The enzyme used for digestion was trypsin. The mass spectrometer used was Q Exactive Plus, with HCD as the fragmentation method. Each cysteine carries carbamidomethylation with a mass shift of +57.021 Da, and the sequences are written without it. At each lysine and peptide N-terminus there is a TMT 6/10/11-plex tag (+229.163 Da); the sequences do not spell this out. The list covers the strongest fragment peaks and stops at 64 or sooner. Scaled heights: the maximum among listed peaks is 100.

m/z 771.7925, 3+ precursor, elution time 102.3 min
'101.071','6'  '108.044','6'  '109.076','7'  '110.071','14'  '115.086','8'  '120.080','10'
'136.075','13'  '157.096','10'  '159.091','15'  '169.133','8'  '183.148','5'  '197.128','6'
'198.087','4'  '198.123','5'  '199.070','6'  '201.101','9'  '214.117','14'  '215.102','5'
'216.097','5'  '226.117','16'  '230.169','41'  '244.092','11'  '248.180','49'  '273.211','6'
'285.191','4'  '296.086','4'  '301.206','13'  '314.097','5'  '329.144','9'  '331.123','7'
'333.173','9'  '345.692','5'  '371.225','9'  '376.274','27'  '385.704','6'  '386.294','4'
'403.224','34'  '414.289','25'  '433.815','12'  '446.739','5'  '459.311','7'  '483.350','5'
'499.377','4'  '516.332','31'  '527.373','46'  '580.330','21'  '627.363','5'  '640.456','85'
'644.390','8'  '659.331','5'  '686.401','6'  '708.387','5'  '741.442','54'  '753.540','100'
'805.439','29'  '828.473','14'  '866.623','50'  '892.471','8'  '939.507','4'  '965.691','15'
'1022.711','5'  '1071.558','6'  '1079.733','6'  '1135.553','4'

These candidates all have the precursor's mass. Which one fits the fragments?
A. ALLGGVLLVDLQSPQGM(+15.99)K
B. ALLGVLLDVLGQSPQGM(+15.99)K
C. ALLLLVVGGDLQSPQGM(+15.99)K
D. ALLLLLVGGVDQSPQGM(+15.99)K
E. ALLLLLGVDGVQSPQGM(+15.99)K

D
Compare the matched b and y ions: 10 for A, 10 for B, 12 for C, 17 for D and 14 for E.

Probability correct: 0.99
Assignments: 753.540 is b5+ | 640.456 is b4+ | 741.442 is y5-CH4SO+ | 866.623 is b6+ | 527.373 is b3+ | 230.169 is cleaved tag | 403.224 is y5++ | 516.332 is y3-CH4SO+ | 805.439 is y5+ | 376.274 is y1+ | 414.289 is b2+ | 580.330 is y3+ | 226.117 is int(PQ) | 965.691 is b7+ | 828.473 is y6-CH4SO+ | 214.117 is int(VGG) | 301.206 is b1+ | 244.092 is int(DQ) | 157.096 is int(VG) | 329.144 is int(GGVD) | 371.225 is y5-CH4SO++ | 644.390 is y4-CH4SO+ | 892.471 is y6+ | 459.311 is y2-CH4SO+ | 331.123 is int(DQS) | 273.211 is a1+ | 1079.733 is b9+ | 1071.558 is y8-CH4SO+ | 101.071 is imm(Q) | 708.387 is y4+ | 216.097 is int(QS) | 446.739 is y6++ | 1022.711 is b8+ | 198.123 is int(PQ-CO) | 215.102 is int(VD) | 198.087 is int(QS-H2O) | 386.294 is a2+ | 1135.553 is y8+ | 499.377 is a3+